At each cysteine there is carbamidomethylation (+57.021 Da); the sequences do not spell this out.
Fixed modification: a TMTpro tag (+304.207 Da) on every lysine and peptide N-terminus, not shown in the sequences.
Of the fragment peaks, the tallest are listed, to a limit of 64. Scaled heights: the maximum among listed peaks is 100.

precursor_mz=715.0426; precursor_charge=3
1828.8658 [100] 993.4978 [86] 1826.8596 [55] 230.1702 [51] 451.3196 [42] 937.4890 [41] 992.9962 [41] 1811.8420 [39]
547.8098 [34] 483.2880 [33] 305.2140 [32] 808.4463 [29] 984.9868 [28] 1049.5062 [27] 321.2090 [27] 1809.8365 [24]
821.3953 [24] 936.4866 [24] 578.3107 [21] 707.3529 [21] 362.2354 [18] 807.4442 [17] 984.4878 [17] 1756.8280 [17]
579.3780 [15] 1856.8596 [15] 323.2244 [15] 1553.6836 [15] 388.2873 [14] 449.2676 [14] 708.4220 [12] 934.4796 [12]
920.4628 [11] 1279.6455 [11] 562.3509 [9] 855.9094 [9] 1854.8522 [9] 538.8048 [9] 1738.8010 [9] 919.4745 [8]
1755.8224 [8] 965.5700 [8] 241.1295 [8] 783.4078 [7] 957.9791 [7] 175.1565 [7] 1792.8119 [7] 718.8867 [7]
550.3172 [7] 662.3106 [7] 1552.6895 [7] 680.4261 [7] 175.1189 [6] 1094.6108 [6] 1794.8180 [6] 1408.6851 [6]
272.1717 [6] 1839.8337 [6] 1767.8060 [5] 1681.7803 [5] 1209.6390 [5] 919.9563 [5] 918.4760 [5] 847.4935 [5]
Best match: GSEENLDETREQK
Estimated confidence: 99%
Close rivals: none found
Calculated mass: 2142.1050 Da; Explained intensity: 31%; Backbone bonds with an ion: 11 of 12; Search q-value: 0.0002; From protein: Alpha-adducin (Add1, Q63028); Species: Rattus norvegicus
Peak identities:
  305.2140 intact tag
  362.2354 b1
  449.2676 b2
  451.3196 y1
  483.2880 y5++
  538.8048 y6-H2O++
  547.8098 y6++
  550.3172 a3
  562.3509 y2-NH3
  578.3107 b3
  579.3780 y2
  707.3529 b4
  708.4220 y3
  718.8867 y9++
  783.4078 y10++
  821.3953 b5
  847.4935 y4-NH3
  934.4796 b6
  965.5700 y5
  1049.5062 b7
  1094.6108 y6
  1209.6390 y7

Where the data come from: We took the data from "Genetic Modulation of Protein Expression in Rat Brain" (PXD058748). Origin (species): Rattus norvegicus. The sample: material: whole brain. Enzyme: trypsin. Recorded with HCD fragmentation (instrument: Orbitrap Fusion).